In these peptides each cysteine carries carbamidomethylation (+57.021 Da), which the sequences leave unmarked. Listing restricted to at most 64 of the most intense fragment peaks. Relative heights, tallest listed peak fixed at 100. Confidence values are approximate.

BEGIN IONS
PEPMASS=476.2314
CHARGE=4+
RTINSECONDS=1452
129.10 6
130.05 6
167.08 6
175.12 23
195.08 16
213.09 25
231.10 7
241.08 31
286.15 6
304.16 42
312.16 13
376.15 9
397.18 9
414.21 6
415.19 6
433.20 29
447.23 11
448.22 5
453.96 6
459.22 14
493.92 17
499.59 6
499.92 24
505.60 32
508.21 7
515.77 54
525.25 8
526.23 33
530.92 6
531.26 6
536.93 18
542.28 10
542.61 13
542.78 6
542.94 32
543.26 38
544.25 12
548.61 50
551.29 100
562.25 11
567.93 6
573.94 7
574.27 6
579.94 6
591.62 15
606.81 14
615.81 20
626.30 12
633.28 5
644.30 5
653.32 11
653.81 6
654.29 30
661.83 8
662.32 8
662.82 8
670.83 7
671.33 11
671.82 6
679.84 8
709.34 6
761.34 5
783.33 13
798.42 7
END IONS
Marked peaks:
y1 +R	175.12
y2 +E	304.16
y3 +E	433.20
y4 +E	562.25
y7++ +RQA	459.22
y8++ +L	515.77
y9++ +A	551.29
y10++ +E	615.81
y11++ +Q	679.84
y12+++ +R	505.60
y13+++ +E	548.61
y14+++ +E	591.62
b11++	670.83
y2-H2O	286.15
y3-H2O	415.19
y9-H2O++	542.28
y9-NH3++	542.78
y10-H2O++	606.81
y11-NH3++	671.33
b2-H2O	241.08
b4-H2O	526.23
b5-H2O	654.29
b6-H2O	783.33
b10-H2O++	626.30
b11-H2O++	661.83
b11-NH3++	662.32
a2	231.10
int ERQ	414.21
b11-NH3++ isotope	662.82
Candidate: EEERQEALRQAEEER (99%)
PTMs: none
Theoretical neutral mass: 1900.8875 Da
Precursor error: +4.7 ppm
Matched intensity: 62%
Backbone bonds with an ion: 12 of 14
From protein: Complexin-1 (CPLX1, O14810)
Location: 34-48

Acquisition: Taxon: Homo sapiens. Proteins were cut into peptides with trypsin. Acquired with HCD fragmentation.